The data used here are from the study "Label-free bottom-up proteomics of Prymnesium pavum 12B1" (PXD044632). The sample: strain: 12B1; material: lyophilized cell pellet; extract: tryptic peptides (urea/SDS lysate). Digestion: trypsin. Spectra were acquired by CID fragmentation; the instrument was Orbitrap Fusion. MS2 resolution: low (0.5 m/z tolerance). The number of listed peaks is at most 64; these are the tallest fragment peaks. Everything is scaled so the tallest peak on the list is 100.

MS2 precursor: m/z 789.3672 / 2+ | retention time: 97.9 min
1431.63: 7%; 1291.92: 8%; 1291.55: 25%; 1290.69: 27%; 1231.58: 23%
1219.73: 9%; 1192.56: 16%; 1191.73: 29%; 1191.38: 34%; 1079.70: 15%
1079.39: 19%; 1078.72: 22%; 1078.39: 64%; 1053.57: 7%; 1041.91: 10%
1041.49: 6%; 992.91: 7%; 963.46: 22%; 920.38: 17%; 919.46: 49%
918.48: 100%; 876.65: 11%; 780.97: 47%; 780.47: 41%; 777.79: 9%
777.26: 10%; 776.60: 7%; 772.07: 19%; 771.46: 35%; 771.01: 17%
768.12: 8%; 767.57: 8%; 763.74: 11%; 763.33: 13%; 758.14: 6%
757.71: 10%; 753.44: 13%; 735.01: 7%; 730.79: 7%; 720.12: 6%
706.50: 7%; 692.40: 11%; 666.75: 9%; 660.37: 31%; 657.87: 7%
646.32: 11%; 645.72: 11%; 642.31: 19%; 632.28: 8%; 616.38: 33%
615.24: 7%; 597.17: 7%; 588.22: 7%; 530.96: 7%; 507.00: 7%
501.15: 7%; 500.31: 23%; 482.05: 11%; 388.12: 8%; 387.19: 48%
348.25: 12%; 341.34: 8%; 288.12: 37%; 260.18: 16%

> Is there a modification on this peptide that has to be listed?
Yes - carbamidomethylation on C5.

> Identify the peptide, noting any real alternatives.
  TWVLC(cam)PDGELEMK (99%)

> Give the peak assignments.
ion	m/z
y6	706.50
y8 +PD	918.48
y9 +C(cam)	1078.39
y10 +L	1191.38
y11 +V	1290.69
y11^2	645.72
b2 +TW	288.12
b3 +V	387.19
b4 +L	500.31
b5 +C(cam)	660.37
b12	1431.63
y9-H2O^2	530.96
b5-H2O	642.31
b9-NH3	1041.49
a2 or y2-H2O	260.18
a5 or y5-NH3	632.28
precursor-H2O^2	780.47
b3 isotope	388.12
b4 isotope	501.15
y8 isotope	919.46
y11 isotope	1291.55

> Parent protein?
Calmodulin (AB1Y20_001329, A0AB34KD48), residues 1650 to 1662.

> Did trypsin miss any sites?
No.

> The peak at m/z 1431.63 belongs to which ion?
The signal at m/z 1431.63 corresponds to b12, namely the first 12 residues (TWVLCPDGELEM), charge 1+.

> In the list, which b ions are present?
b2, b3, b4, b5 and b12.